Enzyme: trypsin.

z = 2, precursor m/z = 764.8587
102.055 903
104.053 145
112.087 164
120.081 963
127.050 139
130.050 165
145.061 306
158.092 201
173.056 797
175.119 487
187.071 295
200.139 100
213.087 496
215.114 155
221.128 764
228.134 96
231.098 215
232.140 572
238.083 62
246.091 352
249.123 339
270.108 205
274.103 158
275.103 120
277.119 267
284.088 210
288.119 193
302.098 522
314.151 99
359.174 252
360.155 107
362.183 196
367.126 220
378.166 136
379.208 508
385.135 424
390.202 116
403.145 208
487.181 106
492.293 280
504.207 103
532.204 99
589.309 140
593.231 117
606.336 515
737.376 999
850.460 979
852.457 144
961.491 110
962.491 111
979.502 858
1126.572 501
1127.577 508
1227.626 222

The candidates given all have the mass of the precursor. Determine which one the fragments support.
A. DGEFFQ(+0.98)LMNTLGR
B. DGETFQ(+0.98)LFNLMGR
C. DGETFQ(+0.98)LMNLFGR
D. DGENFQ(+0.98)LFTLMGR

DGETFQ(+0.98)LMNLFGR (C). A count of matched b and y ions gives 5 for A, 10 for B, 13 for C and 5 for D.

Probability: 99%
Peak annotations: 737.376 (y6) | 850.460 (y7) | 120.081 (F immonium) | 102.055 (E immonium) | 979.502 (y8) | 173.056 (b2) | 221.128 (TF-CO internal) | 232.140 (y2) | 302.098 (b3) | 606.336 (y5) | 379.208 (y3) | 1127.577 (y9 M+1) | 1126.572 (y9) | 213.087 (ET-H2O internal) | 175.119 (y1) | 385.135 (b4-H2O) | 246.091 (MN internal) | 249.123 (TF internal) | 145.061 (a2) | 187.071 (GE internal) | 492.293 (y4) | 277.119 (FQ(+0.98) internal) | 359.174 (LMN internal) | 1227.626 (y10) | 231.098 (ET internal) | 284.088 (b3-H2O) | 403.145 (b4) | 270.108 (GET-H2O internal) | 158.092 (y1-NH3) | 362.183 (y3-NH3) | 288.119 (GET internal) | 112.087 (R-NH3 immonium) | 274.103 (a3) | 215.114 (y2-NH3) | 104.053 (M immonium) | 589.309 (y5-NH3) | 378.166 (ETF internal) | 390.202 (FQ(+0.98)L internal) | 360.155 (ETF-H2O internal) | 200.139 (NL-CO internal) | 532.204 (b5-H2O) | 228.134 (NL internal)